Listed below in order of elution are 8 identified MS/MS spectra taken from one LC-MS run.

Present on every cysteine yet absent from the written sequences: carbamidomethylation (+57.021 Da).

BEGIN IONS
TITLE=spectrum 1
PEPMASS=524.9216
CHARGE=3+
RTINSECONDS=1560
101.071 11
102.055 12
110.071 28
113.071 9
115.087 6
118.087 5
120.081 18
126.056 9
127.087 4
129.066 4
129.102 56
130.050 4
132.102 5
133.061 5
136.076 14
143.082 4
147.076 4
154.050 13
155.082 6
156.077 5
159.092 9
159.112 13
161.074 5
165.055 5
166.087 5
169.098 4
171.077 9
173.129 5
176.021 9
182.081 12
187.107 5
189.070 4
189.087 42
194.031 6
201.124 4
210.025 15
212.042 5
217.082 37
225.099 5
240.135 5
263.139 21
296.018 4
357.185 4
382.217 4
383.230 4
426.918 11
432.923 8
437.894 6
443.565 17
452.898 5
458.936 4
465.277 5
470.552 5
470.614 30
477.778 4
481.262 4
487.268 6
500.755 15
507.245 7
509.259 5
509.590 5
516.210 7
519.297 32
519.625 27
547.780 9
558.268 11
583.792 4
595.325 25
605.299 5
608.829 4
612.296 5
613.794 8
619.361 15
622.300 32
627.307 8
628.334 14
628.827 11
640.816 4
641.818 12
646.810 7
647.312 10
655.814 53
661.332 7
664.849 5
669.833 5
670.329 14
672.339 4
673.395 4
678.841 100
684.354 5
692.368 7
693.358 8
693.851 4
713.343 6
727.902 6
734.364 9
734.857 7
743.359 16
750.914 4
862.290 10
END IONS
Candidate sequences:
  SELQN[+0.9840]RGSRHSGPF, probability 98%
Protein match: DnaJ homolog subfamily B member 2 (DNAJB2, P25686)
Peak assignments:
- y1, 166.087
- y2, 263.139
- y9++, 500.755
- y10++, 558.268
- y11++, 622.300
- y12++, 678.841
- y12+++, 452.898
- y13++, 743.359
- b2, 217.082
- b10++, 583.792
- b11++, 627.307
- b12++, 655.814
- y11-NH3++, 613.794
- y12-H2O++, 669.833
- y12-NH3++, 670.329
- y13-H2O++, 734.364
- y13-NH3++, 734.857
- b12-H2O++, 646.810
- a2, 189.087
- internal GP-CO, 127.087
- internal GP, 155.082
- internal HS, 225.099
- imm. Q, 101.071
- imm. E, 102.055
- imm. H, 110.071
- imm. F, 120.081
- b12-H2O++ isotope, 647.312

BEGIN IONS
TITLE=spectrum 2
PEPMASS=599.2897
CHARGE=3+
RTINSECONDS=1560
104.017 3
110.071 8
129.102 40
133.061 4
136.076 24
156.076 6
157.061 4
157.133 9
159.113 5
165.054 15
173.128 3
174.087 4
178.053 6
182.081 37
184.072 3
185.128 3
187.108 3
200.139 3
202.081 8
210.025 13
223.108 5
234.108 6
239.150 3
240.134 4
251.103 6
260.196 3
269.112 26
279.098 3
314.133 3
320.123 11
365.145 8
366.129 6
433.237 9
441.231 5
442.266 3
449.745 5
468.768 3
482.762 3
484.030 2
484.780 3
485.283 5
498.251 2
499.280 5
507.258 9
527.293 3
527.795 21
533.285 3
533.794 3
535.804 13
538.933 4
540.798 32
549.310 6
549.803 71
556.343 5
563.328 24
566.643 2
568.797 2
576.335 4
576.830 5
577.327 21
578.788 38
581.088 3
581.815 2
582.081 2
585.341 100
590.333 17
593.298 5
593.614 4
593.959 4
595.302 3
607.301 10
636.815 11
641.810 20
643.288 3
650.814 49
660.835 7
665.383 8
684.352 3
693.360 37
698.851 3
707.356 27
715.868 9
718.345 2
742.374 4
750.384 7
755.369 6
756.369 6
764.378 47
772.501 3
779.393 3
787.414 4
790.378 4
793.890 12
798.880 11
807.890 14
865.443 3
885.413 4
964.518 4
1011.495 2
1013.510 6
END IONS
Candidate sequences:
  VRQPSRESTDGSINSY, probability 90%
Protein match: Regulating synaptic membrane exocytosis protein 1 (RIMS1, Q86UR5)
Peak assignments:
- y1, 182.081
- y2, 269.112
- b10++, 578.788
- b11++, 607.301
- b12++, 650.814
- b13++, 707.356
- b14++, 764.378
- b15++, 807.890
- y2-H2O, 251.103
- y3-H2O, 365.145
- y3-NH3, 366.129
- b2-NH3, 239.150
- b12-H2O++, 641.810
- b14-H2O++, 755.369
- precursor-NH3+++, 593.614
- imm. Y, 136.076

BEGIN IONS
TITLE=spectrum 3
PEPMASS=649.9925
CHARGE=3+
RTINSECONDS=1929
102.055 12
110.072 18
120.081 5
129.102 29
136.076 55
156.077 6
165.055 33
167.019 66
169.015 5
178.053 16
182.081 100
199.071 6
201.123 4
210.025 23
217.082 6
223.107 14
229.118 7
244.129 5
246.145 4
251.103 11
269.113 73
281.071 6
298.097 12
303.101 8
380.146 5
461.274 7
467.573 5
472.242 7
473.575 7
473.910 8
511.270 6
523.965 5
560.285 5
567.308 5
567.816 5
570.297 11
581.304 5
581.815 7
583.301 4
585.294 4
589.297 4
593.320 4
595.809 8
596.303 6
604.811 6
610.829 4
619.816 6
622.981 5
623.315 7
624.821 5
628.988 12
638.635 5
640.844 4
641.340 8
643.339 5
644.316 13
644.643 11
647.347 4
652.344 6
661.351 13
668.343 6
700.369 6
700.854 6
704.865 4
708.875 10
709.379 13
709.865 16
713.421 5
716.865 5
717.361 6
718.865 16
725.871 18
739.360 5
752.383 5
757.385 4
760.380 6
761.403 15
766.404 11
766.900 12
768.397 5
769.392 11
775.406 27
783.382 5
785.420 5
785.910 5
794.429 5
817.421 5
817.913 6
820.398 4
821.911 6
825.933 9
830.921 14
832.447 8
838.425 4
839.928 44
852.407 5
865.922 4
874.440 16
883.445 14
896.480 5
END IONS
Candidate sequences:
  LDARNPTKQHSSTLESY picked at isotope +1, probability 99%
Protein match: Rho guanine nucleotide exchange factor TIAM2 (TIAM2, Q8IVF5)
Peak assignments:
- y1, 182.081
- y2, 269.113
- b2, 229.118
- b5, 570.297
- b7, 768.397
- b10++, 581.304
- b11++, 624.821
- b12++, 668.343
- b13++, 718.865
- b14++, 775.406
- b15++, 839.928
- b16++, 883.445
- y2-H2O, 251.103
- y3-H2O, 380.146
- b13-H2O++, 709.865
- b14-H2O++, 766.404
- b14-NH3++, 766.900
- b15-H2O++, 830.921
- b16-H2O++, 874.440
- a2, 201.123
- internal ES-H2O, 199.071
- internal ES, 217.082
- imm. E, 102.055
- imm. H, 110.072
- imm. Y, 136.076

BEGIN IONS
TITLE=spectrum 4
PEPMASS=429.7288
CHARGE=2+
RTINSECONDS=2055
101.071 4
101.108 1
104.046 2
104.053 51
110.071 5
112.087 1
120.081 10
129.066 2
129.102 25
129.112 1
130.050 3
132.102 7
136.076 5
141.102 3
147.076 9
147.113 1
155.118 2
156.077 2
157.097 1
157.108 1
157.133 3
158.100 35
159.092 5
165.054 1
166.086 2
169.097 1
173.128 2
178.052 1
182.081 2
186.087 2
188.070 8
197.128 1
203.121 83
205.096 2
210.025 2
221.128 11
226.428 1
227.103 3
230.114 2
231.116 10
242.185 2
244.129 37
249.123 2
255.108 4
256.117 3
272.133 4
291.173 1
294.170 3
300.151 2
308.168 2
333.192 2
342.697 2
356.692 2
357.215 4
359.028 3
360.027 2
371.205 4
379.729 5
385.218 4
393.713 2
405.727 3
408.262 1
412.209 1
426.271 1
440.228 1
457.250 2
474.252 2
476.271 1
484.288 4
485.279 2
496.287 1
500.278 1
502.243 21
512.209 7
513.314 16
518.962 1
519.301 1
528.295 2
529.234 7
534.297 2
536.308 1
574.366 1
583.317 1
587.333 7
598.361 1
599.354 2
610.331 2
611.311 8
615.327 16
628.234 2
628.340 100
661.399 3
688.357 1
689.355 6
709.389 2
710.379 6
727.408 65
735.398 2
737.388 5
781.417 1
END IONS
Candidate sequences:
  MVDRLPQ, probability 99%
Protein match: AP-3 complex subunit delta-1 (AP3D1, O14617)
Peak assignments:
- y1, 147.076
- y2, 244.129
- y3, 357.215
- y4, 513.314
- y5, 628.340
- y6, 727.408
- b2, 231.116
- b4, 502.243
- b5, 615.327
- b5++, 308.168
- b6++, 356.692
- y1-H2O, 129.066
- y1-NH3, 130.050
- y2-NH3, 227.103
- y4-NH3, 496.287
- y5-H2O, 610.331
- y5-NH3, 611.311
- y6-NH3, 710.379
- a2, 203.121
- a4, 474.252
- a5, 587.333
- internal DR, 272.133
- internal VDR, 371.205
- internal DRL, 385.218
- internal VDRL, 484.288
- imm. Q, 101.071
- imm. M, 104.053
- imm. R-NH3, 112.087
- imm. R, 129.112

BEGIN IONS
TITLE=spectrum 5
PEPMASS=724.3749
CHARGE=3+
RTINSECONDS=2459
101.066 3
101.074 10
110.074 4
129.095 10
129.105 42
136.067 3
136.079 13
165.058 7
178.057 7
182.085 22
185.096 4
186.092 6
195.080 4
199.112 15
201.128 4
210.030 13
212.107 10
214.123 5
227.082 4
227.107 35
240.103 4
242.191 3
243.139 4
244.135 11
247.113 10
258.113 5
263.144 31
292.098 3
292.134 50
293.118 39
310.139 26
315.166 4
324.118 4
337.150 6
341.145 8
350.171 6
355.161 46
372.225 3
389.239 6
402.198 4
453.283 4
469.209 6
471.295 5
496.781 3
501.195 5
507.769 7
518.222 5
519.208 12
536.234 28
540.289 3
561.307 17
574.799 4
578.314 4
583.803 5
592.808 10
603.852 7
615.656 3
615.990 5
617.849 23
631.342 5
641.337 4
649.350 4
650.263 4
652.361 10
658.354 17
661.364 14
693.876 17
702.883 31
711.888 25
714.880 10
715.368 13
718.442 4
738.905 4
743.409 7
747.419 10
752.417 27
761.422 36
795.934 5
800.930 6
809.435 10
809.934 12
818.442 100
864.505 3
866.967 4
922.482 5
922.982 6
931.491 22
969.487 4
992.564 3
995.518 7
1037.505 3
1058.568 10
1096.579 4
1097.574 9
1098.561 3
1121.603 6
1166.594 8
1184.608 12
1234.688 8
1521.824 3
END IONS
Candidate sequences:
  AAKTVKHGAGAEISTVNPEQY, probability 99%
Peak assignments:
- y2, 310.139
- y4, 536.234
- b4, 372.225
- b5, 471.295
- b9, 864.505
- b11, 992.564
- b11++, 496.781
- b12, 1121.603
- b12++, 561.307
- b13, 1234.688
- b13++, 617.849
- b14++, 661.364
- b15++, 711.888
- b16, 1521.824
- b16++, 761.422
- b17++, 818.442
- b18++, 866.967
- b19++, 931.491
- b20++, 995.518
- y4-H2O, 518.222
- y4-NH3, 519.208
- b5-H2O, 453.283
- b7-H2O, 718.442
- b14-H2O++, 652.361
- b15-H2O++, 702.883
- b16-H2O++, 752.417
- b17-H2O++, 809.435
- b17-NH3++, 809.934
- b19-H2O++, 922.482
- b19-NH3++, 922.982
- internal TVN, 315.166
- internal PEQ-H2O, 337.150
- internal NPE, 341.145
- internal PEQ, 355.161
- internal STVN, 402.198

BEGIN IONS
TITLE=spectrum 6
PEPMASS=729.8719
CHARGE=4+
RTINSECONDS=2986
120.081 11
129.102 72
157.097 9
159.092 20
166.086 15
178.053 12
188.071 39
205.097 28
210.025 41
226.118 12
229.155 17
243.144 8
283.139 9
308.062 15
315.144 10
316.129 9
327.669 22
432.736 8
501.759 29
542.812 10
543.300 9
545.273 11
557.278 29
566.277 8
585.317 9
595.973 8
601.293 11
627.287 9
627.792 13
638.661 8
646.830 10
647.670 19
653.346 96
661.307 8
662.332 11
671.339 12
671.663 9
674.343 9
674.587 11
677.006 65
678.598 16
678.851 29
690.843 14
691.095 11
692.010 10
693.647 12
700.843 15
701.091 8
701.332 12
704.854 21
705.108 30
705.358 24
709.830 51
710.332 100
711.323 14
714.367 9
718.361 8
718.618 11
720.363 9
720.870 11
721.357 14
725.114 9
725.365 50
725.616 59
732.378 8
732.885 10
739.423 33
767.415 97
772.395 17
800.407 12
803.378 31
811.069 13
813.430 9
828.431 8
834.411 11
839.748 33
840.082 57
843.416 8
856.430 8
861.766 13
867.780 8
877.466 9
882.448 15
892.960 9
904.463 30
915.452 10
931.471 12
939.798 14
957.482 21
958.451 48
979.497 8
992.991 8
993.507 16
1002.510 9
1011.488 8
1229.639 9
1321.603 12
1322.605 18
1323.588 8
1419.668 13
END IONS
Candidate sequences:
  VGNKSDLEDKRQVSVEEAKNRAEQW picked at isotope +1, probability 99%
Protein match: Ras-related protein Ral-A (RALA, P11233)
Peak assignments:
- y1, 205.097
- y6, 803.378
- y7, 931.471
- y8, 1002.510
- y8++, 501.759
- y9++, 566.277
- y15++, 915.452
- y16++, 979.497
- y16+++, 653.346
- y19+++, 772.395
- y21+++, 839.748
- y22+++, 882.448
- y24++++, 704.854
- b2, 157.097
- b6, 601.293
- b7, 714.367
- b8, 843.416
- b9, 958.451
- b15++, 828.431
- b16++, 892.960
- b17++, 957.482
- b17+++, 638.661
- b18++, 992.991
- b18+++, 662.332
- b23+++, 861.766
- b24+++, 904.463
- y2-H2O, 315.144
- y2-NH3, 316.129
- y9-H2O++, 557.278
- a2, 129.102
- a3, 243.144
- precursor-H2O++++, 725.114
- precursor-NH3++++, 725.365
- imm. W, 159.092
- y24++++ isotope, 705.108
- y24++++ 2nd isotope, 705.358
- precursor-NH3++++ isotope, 725.616
- y21+++ isotope, 840.082

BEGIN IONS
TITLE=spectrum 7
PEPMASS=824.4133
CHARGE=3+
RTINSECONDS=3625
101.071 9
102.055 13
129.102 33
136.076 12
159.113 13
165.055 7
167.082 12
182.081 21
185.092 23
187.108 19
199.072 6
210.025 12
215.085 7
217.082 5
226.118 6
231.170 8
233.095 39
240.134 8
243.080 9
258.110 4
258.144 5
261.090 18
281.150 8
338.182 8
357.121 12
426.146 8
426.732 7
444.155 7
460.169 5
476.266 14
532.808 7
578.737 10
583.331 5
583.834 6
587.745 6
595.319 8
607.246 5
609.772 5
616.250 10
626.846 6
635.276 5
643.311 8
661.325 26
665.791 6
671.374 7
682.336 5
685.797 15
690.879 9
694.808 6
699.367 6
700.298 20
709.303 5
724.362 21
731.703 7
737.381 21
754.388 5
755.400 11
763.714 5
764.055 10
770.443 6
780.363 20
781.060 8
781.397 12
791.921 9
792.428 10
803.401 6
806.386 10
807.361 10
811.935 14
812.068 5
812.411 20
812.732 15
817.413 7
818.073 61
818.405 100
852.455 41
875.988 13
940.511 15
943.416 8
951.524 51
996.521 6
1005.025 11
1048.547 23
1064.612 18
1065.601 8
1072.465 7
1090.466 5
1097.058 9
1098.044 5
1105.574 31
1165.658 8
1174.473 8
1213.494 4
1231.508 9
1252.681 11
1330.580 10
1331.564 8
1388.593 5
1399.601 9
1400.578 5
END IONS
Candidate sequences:
  EMNSEEKLEQSTIVKERGTVY picked at isotope +1, probability 99%
Protein match: Peptidyl-prolyl cis-trans isomerase FKBP4 (FKBP4, Q02790)
Peak assignments:
- y1, 182.081
- y2, 281.150
- y5, 595.319
- y6, 724.362
- y7, 852.455
- y7++, 426.732
- y8, 951.524
- y8++, 476.266
- y9, 1064.612
- y9++, 532.808
- y10, 1165.658
- y10++, 583.331
- y11, 1252.681
- y11++, 626.846
- y12++, 690.879
- y13++, 755.400
- y14++, 811.935
- y15++, 875.988
- y16++, 940.511
- y17++, 1005.025
- y18++, 1048.547
- y18+++, 699.367
- y19++, 1105.574
- y19+++, 737.381
- y20+++, 781.060
- b2, 261.090
- b9, 1090.466
- b10++, 609.772
- y17-NH3++, 996.521
- y19-NH3++, 1097.058
- b2-H2O, 243.080
- b3-H2O, 357.121
- b4-H2O, 444.155
- b8-H2O, 943.416
- b9-H2O, 1072.465
- b12-H2O, 1388.593
- b12-H2O++, 694.808
- a1, 102.055
- a2, 233.095
- precursor-H2O+++, 818.073
- precursor-NH3+++, 818.405
- internal SE-H2O, 199.072
- internal SE, 217.082
- internal EK-H2O, 240.134
- internal EQ, 258.110
- internal EK, 258.144
- internal NSEE, 460.169
- imm. Q, 101.071
- imm. Y, 136.076
- y10++ isotope, 583.834
- y20+++ isotope, 781.397

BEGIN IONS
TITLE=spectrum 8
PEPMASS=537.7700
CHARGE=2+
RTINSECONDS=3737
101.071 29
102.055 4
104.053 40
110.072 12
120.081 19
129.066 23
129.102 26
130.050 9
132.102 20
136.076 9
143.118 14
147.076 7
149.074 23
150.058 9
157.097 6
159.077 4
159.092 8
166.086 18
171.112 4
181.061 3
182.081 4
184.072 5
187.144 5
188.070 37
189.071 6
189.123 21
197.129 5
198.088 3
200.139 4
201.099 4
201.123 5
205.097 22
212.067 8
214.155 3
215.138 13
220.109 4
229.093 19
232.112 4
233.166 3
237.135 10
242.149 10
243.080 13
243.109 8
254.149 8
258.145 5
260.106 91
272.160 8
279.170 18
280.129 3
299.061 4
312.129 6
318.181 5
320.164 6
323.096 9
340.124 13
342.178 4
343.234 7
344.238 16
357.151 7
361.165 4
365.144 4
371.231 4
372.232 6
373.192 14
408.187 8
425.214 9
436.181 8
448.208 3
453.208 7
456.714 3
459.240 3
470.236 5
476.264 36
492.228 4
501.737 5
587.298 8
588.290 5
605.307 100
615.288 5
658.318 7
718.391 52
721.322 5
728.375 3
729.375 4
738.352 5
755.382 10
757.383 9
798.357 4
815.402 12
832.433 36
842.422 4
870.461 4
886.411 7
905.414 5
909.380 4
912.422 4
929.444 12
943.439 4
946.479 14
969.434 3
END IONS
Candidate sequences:
  GANNLERMGL, probability 99%
Protein match: Heterogeneous nuclear ribonucleoprotein M (HNRNPM, P52272)
Peak assignments:
- y1, 132.102
- y2, 189.123
- y3, 320.164
- y4, 476.264
- y5, 605.307
- y6, 718.391
- y7, 832.433
- y8, 946.479
- b2, 129.066
- b3, 243.109
- b4, 357.151
- b5, 470.236
- b7, 755.382
- b8, 886.411
- b9, 943.439
- y2-H2O, 171.112
- y4-NH3, 459.240
- y5-H2O, 587.298
- y7-NH3, 815.402
- y8-NH3, 929.444
- b4-NH3, 340.124
- b5-NH3, 453.208
- b7-NH3, 738.352
- a2, 101.071
- internal MG, 189.071
- internal NN-CO, 201.099
- internal NN, 229.093
- internal NNL, 342.178
- imm. E, 102.055
- imm. M, 104.053

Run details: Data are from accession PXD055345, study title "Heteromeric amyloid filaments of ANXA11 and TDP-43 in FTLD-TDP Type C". The sample was obtained from Homo sapiens. The sample: material: prefrontal cortex, sarkosyl-insoluble filament extract; clinical group: FTLD-TDP type C; extract: sarkosyl-insoluble, chymotrypsin digest; fraction: 2. The digest was prepared with chymotrypsin. Instrument: Q Exactive Plus (fragmentation by HCD).